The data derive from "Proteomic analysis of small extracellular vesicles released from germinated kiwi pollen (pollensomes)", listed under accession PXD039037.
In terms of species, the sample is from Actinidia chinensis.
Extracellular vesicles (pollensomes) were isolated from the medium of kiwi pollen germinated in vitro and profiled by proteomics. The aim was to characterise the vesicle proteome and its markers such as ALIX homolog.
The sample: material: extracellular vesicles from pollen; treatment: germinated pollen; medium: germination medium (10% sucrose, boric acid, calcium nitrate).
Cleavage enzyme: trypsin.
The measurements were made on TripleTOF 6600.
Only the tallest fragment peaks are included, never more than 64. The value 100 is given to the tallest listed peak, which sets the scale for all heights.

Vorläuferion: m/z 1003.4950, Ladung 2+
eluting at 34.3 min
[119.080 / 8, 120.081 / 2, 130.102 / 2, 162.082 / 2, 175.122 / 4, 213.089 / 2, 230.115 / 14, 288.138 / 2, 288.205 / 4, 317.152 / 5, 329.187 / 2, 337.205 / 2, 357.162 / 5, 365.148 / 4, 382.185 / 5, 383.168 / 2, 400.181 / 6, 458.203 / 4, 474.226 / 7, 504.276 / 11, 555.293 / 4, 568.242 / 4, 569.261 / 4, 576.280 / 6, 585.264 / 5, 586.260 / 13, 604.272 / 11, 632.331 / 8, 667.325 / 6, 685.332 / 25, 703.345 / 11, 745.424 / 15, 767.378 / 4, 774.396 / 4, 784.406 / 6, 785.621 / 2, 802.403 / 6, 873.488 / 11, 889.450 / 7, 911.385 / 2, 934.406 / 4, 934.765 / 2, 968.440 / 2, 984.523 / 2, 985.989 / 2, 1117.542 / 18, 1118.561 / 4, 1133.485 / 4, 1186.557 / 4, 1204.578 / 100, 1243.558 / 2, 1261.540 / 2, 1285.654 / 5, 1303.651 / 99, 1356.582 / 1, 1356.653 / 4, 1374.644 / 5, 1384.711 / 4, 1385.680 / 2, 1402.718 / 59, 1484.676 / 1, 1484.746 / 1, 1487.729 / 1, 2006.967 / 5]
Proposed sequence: TQSTWVVSDEQLQSELR
Match confidence: firm, 99%
Modifications: none; Calculated monoisotopic mass: 2004.9752 Da; Explained intensity: 81%; Backbone bonds with an ion: 12 of 16; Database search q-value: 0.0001
Identified fragments:
175.122	y1+
213.089	b2-NH3+
230.115	b2+
288.205	y2+
317.152	b3+
400.181	b4-H2O+
504.276	y4+
576.280	a5+
586.260	b5-H2O+
604.272	b5+
632.331	y5+
685.332	b6-H2O+
703.345	b6+
745.424	y6+
784.406	b7-H2O+
802.403	b7+
873.488	y7+
889.450	b8+
984.523	y8-H2O+
1117.542	y9+
1186.557	y10-H2O+
1204.578	y10+
1243.558	b11-H2O+
1285.654	y11-H2O+
1303.651	y11+
1356.653	b12-H2O+
1374.644	b12+
1384.711	y12-H2O+
1385.680	y12-NH3+
1402.718	y12+
1484.676	b13-H2O+